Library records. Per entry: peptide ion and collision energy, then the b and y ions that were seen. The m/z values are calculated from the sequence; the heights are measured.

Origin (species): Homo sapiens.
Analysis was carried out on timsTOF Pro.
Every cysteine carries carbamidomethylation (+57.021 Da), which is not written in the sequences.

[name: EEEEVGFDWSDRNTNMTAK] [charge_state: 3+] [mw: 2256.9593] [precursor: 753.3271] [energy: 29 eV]
  (218.150,22) = y2
  (259.092,42) = b2
  (388.135,36) = b3
  (390.189,18) = y7++
  (450.238,13) = y4
  (468.240,24) = y8++
  (517.178,58) = b4
  (525.753,8) = y9++
  (569.269,65) = y10++
  (616.246,53) = b5
  (662.309,32) = y11++
  (665.329,21) = y6
  (673.268,19) = b6
  (719.823,54) = y12++
  (740.305,40) = b12++
  (779.372,100) = y7
  (793.357,17) = y13++
  (820.336,20) = b7
  (821.868,67) = y14++
  (871.402,87) = y15++
  (935.473,7) = y8
  (935.923,62) = y16++
  (1000.444,31) = y17++
  (1056.434,16) = b18++
  (1064.966,26) = y18++
  (1323.611,24) = y11
END

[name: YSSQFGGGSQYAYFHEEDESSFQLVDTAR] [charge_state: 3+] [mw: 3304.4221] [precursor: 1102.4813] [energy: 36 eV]
  (347.204,21) = y3
  (466.193,100) = b4
  (613.262,61) = b5
  (674.383,12) = y6
  (802.442,99) = y7
  (955.432,79) = y16++
  (1027.414,69) = b18++
  (1036.963,88) = y17++
  (1072.482,10) = y18++
  (1318.580,92) = y23++
  (1422.607,72) = b25++
END

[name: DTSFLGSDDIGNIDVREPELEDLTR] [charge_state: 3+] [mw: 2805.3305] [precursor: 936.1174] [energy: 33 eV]
  (217.082,32) = b2
  (304.114,66) = b3
  (389.251,50) = y3
  (451.182,100) = b4
  (486.753,78) = y8++
  (564.266,53) = b5
  (621.288,21) = b6
  (629.325,32) = y10++
  (678.859,42) = y11++
  (708.320,57) = b7
  (823.347,41) = b8
  (849.936,46) = y14++
  (878.447,29) = y15++
  (934.989,67) = y16++
  (972.500,41) = y8
  (1030.974,34) = b19++
  (1050.016,56) = y18++
  (1051.458,14) = b10
  (1093.532,39) = y19++
  (1108.479,40) = b11
  (1122.043,38) = y20++
  (1295.635,38) = y23++
END

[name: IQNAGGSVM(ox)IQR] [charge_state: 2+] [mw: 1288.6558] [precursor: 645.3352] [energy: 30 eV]
  (242.150,100) = b2
  (356.193,38) = b3
  (541.273,77) = b6
  (563.297,22) = y4
  (806.419,30) = y7
  (863.440,40) = y8
  (934.477,36) = y9
  (1048.520,41) = y10
END

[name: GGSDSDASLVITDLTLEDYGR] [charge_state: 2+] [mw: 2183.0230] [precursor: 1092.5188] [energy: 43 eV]
  (395.204,82) = y3
  (590.205,24) = b7
  (639.273,76) = y5
  (677.237,94) = b8
  (752.357,46) = y6
  (790.321,53) = b9
  (853.405,100) = y7
  (889.390,50) = b10
  (966.489,48) = y8
  (1002.474,25) = b11
  (1081.516,19) = y9
  (1182.564,58) = y10
  (1218.548,60) = b13
  (1295.648,40) = y11
  (1394.716,27) = y12
  (1507.800,13) = y13
END

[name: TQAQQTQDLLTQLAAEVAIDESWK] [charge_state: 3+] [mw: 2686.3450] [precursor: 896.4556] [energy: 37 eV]
  (230.114,69) = b2
  (301.151,47) = b3
  (429.209,9) = b4
  (557.268,100) = b5
  (658.315,44) = b6
  (777.378,79) = y6
  (786.374,71) = b7
  (848.415,55) = y7
  (901.401,53) = b8
  (947.483,40) = y8
  (1014.485,25) = b9
  (1076.526,40) = y9
  (1127.569,40) = b10
  (1147.563,20) = y10
  (1331.684,42) = y12
  (1356.675,27) = b12
END